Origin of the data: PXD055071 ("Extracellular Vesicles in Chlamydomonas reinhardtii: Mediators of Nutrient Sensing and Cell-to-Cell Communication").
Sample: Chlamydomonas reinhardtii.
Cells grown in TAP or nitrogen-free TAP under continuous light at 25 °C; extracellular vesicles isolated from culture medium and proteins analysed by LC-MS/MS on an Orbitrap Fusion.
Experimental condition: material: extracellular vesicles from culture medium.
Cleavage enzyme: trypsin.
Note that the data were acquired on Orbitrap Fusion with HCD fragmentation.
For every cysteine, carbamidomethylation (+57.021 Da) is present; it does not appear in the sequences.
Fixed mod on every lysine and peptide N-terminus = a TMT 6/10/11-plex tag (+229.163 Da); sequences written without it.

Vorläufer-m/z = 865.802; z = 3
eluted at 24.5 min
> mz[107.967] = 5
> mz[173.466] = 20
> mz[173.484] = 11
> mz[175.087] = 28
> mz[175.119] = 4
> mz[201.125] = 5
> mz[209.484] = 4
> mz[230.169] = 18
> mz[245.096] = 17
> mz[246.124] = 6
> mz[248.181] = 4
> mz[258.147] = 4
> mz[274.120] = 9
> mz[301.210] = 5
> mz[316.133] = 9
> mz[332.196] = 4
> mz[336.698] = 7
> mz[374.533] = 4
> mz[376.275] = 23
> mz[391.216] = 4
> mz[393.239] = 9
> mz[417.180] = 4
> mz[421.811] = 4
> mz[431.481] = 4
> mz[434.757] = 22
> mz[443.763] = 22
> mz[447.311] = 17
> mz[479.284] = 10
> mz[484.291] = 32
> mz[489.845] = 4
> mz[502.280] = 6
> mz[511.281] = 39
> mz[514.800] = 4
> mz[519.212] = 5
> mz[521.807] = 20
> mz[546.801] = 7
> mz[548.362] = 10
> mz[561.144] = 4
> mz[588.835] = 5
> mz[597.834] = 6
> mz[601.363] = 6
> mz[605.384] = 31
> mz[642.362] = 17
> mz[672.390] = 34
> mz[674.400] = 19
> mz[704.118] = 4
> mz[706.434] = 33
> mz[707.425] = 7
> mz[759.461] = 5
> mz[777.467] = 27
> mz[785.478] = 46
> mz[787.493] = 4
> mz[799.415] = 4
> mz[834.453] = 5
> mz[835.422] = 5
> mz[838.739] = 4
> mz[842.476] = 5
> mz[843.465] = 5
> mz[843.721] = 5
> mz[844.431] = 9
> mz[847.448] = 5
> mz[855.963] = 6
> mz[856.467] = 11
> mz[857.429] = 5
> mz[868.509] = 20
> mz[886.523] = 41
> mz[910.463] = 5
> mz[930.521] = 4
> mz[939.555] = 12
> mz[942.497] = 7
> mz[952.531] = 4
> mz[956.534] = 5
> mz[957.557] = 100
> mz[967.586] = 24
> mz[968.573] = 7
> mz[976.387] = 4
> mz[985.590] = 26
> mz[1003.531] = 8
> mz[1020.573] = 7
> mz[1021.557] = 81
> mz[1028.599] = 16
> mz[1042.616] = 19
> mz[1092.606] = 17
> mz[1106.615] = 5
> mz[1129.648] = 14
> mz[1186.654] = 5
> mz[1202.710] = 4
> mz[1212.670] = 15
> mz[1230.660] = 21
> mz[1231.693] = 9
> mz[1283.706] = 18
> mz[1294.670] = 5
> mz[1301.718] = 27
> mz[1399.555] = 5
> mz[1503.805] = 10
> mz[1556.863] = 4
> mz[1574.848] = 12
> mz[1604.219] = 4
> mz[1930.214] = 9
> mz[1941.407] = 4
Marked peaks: 201.125 (int TV); 230.169 (tag ion); 245.096 (int PM(+15.99)); 246.124 (int AW(+15.99)-CO); 258.147 (int TVG); 274.120 (int AW(+15.99)); 301.210 (b1); 316.133 (int APM(+15.99)); 376.275 (y1); 417.180 (int PM(+15.99)AT); 447.311 (y2); 479.284 (y8-CH4SO^2); 502.280 (y8-H2O^2); 511.281 (y8^2); 514.800 (y9-CH4SO^2); 546.801 (y9^2); 548.362 (y3); 601.363 (b4); 605.384 (y4); 672.390 (b5); 706.434 (y5); 759.461 (y6-H2O); 777.467 (y6); 785.478 (b6); 868.509 (b7-H2O); 886.523 (b7); 957.557 (y8-CH4SO); 967.586 (b8-H2O); 968.573 (b8-NH3); 985.590 (b8); 1021.557 (y8); 1028.599 (y9-CH4SO); 1042.616 (b9); 1092.606 (y9); 1129.648 (b10); 1212.670 (b11-H2O); 1283.706 (b12-H2O); 1294.670 (y10); 1301.718 (b12); 1503.805 (b13); 1574.848 (b14)
Peptide call: AAQTALTVGSTAW(+15.99)APM(+15.99)ATGTAK
Conf.: good, 85%
Other candidates: AAQTALTVGSTAW(+15.99)AP(+15.99)MATGTAK [speculative, 5%]
Modifications: oxidation on W13 and oxidation on M16
Molecular formula: C107[13C]8H189N27[15N]2O36S
Calculated monoisotopic mass: 2594.3780 Da
Matched intensity: 63%
Cleavages seen: 17 of 21